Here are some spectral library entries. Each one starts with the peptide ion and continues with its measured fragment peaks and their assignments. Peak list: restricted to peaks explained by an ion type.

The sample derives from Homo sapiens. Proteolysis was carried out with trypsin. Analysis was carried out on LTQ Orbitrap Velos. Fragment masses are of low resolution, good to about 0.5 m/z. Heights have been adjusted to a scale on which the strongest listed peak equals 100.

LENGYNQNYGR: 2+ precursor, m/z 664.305
m/z 232.03 (I 8) [y2]
m/z 243.04 (I 8) [b2]
m/z 357.12 (I 4) [b3]
m/z 395.16 (I 13) [y3]
m/z 414.14 (I 3) [b4]
m/z 509.22 (I 20) [y4]
m/z 510.12 (I 7) [y4+i]
m/z 543.19 (I 61) [y9(2+)]
m/z 549.18 (I 3) [a5]
m/z 559.21 (I 2) [b5-18]
m/z 560.16 (I 9) [b5-17]
m/z 561.15 (I 3) [b5-17+i]
m/z 577.21 (I 10) [b5]
m/z 578.13 (I 3) [b5+i]
m/z 607.84 (I 10) [y10(2+)]
m/z 637.26 (I 15) [y5]
m/z 655.60 (I 100) [p-18(2+)]
m/z 674.22 (I 3) [b6-17]
m/z 691.31 (I 3) [b6]
m/z 751.29 (I 41) [y6]
m/z 752.24 (I 20) [y6+i]
m/z 802.29 (I 5) [b7-17]
m/z 803.33 (I 4) [b7-17+i]
m/z 819.29 (I 4) [b7]
m/z 914.33 (I 12) [y7]
m/z 933.41 (I 5) [b8]
m/z 971.37 (I 19) [y8]
m/z 972.35 (I 10) [y8+i]
m/z 1079.35 (I 8) [b9-17]
m/z 1080.31 (I 5) [b9-17+i]
m/z 1085.45 (I 29) [y9]
m/z 1086.41 (I 17) [y9+i]
m/z 1096.45 (I 5) [b9]
Chance of being right: 99%